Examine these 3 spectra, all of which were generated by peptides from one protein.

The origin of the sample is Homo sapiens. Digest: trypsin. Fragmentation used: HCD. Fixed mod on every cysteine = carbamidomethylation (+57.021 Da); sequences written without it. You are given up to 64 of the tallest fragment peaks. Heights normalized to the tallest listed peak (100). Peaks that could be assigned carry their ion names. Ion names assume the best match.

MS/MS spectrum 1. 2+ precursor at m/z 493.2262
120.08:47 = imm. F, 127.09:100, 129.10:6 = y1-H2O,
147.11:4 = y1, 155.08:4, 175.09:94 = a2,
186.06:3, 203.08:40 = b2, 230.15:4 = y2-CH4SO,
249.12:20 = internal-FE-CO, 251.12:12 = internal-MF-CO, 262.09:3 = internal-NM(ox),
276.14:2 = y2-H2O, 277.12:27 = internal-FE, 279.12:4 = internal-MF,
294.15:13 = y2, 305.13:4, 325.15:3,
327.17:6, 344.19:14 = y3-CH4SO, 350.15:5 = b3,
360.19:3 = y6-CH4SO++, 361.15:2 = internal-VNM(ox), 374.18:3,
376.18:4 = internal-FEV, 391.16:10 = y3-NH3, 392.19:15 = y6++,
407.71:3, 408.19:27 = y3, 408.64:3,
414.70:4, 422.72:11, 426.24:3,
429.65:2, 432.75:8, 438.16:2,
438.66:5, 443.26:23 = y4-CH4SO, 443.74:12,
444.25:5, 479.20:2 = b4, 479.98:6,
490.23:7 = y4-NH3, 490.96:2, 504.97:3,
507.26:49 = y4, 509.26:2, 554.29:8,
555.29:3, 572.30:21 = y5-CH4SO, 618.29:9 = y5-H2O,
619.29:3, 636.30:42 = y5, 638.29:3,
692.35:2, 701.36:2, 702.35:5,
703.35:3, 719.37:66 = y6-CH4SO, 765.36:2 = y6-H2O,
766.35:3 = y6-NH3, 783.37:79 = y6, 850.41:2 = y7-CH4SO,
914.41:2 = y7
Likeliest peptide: AMFEVNM(ox)K (high)

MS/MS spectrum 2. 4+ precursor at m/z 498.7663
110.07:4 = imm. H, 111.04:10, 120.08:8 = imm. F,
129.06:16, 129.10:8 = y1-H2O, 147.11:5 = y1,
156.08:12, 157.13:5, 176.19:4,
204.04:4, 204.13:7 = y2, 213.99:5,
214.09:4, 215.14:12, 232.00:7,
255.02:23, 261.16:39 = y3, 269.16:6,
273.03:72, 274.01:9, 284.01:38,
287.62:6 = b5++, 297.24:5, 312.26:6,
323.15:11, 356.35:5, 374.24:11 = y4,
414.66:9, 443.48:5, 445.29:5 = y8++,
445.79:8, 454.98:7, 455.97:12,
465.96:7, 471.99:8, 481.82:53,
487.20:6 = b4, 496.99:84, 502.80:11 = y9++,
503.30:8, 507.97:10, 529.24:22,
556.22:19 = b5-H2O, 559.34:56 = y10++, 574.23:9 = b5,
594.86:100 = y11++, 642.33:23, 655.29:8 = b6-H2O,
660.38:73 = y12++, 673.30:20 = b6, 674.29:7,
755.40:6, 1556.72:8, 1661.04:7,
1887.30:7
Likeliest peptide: TM(ox)HTSVMALDRLFVIGGK (high)

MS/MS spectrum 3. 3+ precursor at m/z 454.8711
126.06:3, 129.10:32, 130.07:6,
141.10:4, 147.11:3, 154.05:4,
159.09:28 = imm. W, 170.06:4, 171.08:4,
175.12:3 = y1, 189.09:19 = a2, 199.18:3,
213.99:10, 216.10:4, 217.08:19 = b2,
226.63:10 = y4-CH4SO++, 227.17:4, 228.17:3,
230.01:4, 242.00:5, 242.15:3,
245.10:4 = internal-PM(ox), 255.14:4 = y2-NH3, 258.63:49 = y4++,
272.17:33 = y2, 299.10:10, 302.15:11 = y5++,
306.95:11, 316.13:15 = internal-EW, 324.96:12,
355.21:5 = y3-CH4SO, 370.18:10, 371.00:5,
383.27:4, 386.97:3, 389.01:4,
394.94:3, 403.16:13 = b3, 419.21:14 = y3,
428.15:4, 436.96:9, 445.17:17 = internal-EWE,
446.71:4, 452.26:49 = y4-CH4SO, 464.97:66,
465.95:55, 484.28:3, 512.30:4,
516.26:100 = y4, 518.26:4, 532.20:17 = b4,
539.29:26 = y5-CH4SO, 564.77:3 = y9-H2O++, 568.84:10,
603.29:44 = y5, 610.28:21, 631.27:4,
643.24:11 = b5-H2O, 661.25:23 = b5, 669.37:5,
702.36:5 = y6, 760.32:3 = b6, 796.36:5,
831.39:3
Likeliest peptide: SEWEEVSPM(ox)PR (high)

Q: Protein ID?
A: Kelch repeat and BTB domain-containing protein 3 (KBTBD3, Q8NAB2).

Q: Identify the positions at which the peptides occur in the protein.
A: AMFEVNMK (79-86), TMHTSVMALDRLFVIGGK (394-411), SEWEEVSPMPR (577-587).

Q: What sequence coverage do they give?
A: Sequence coverage: 37/612 residues, 6%.